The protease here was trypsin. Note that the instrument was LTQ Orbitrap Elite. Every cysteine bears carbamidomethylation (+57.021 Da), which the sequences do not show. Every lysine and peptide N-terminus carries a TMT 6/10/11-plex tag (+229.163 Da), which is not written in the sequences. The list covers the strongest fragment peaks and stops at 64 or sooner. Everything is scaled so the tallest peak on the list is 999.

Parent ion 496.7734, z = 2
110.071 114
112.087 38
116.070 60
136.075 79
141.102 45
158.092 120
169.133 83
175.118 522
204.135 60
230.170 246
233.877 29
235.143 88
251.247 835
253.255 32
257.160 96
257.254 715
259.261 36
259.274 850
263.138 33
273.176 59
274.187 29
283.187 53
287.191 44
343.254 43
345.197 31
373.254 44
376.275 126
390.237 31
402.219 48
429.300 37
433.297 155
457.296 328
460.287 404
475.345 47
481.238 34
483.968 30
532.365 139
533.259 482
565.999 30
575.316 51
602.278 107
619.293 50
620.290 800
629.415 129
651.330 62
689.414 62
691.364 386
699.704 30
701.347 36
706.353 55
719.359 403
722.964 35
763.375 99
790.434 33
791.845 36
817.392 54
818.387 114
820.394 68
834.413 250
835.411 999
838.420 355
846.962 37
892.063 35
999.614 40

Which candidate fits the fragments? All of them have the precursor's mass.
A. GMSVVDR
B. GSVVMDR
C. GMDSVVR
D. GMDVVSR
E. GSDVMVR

C
Ion matches (b and y): 4 for A, 3 for B, 10 for C, 6 for D and 5 for E.

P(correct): 99%
Labelled peaks: imm R-NH3 = 112.087; y1-NH3 = 158.092; y1 = 175.118; cleaved tag = 230.170; y2-NH3 = 257.160; y2 = 274.187; b1 = 287.191; y3 = 373.254; a2 = 390.237; y4 = 460.287; b3 = 533.259; y5 = 575.316; b4-H2O = 602.278; b4 = 620.290; a5 = 691.364; b5-H2O = 701.347; y6 = 706.353; b5 = 719.359